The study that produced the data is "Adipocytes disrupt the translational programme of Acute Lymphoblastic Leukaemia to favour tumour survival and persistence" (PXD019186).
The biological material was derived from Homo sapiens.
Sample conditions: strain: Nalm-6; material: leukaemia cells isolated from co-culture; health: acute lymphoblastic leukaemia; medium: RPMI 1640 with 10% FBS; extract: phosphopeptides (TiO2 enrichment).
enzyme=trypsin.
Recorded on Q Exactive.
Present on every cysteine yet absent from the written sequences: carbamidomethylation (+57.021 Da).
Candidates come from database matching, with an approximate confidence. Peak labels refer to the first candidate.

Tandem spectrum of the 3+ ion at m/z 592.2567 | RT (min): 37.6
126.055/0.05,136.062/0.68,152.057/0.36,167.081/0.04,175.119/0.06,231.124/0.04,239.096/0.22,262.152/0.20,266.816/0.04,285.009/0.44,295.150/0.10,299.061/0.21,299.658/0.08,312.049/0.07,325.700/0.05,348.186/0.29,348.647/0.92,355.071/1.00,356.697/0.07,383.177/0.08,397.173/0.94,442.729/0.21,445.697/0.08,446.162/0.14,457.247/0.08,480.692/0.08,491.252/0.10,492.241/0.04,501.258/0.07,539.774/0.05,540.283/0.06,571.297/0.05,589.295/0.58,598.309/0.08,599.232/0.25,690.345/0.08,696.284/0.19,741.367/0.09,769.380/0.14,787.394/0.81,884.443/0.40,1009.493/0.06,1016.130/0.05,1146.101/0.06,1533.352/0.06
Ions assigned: 175.119 is y_1 | 262.152 is y_2 | 295.150 is y_5++ | 348.647 is b_6-H3PO4++ | 397.173 is b_7-H3PO4++ | 442.729 is y_8++ | 445.697 is b_8-H3PO4++ | 446.162 is b_7++ | 491.252 is y_9++ | 492.241 is y_4 | 539.774 is y_10++ | 589.295 is y_5 | 599.232 is b_5-H3PO4 | 690.345 is y_6 | 696.284 is b_6-H3PO4 | 769.380 is y_7-H2O | 787.394 is y_7 | 884.443 is y_8
Suggested sequence: KHS(ph)PS(ph)PPPPTPTESR
Reliability: 99%
PTMs: phosphorylation on S3 and phosphorylation on S5; Chemical formula: C70H113N21O29P2; Bonds covered: 9 of 14; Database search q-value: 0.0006; Protein: SWI/SNF complex subunit SMARCC1 (SMARCC1, Q92922); Precursor neutral mass: 1773.748 Da; Order taken from the database: K1-S5, T12-E13